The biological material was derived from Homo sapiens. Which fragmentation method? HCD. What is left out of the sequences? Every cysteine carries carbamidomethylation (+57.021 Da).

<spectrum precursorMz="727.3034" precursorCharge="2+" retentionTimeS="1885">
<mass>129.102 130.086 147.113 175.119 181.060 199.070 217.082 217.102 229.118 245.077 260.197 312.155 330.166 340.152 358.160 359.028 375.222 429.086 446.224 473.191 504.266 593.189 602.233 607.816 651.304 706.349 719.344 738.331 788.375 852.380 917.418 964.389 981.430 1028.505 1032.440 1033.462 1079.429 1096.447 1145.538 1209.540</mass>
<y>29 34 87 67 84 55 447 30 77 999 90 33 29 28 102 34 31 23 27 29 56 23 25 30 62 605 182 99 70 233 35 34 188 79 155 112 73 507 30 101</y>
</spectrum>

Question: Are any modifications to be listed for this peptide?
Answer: Yes, record oxidation on M8.

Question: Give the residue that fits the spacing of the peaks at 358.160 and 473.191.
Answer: Peak-to-peak difference 115.031; matches aspartate (D), residue mass 115.027.

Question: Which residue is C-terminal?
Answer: Lysine, i.e. K.

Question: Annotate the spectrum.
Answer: y1-18 = 129.102; y1-17 = 130.086; y1 = 147.113; a2 = 217.082; ID internal = 229.118; b2 = 245.077; y2 = 260.197; a3 = 330.166; b3-18 = 340.152; b3 = 358.160; y3 = 375.222; b4 = 473.191; y4 = 504.266; b5 = 602.233; y5 = 651.304; y6 = 738.331; y7-64 = 788.375; y7 = 852.380; y8-64 = 917.418; y8-17 = 964.389; y8 = 981.430; y9-17 = 1079.429; y9 = 1096.447; y10-64 = 1145.538; y10 = 1209.540

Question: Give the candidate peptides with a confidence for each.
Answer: DEIDENSM(+15.99)EDIK
Assignment confidence: 99%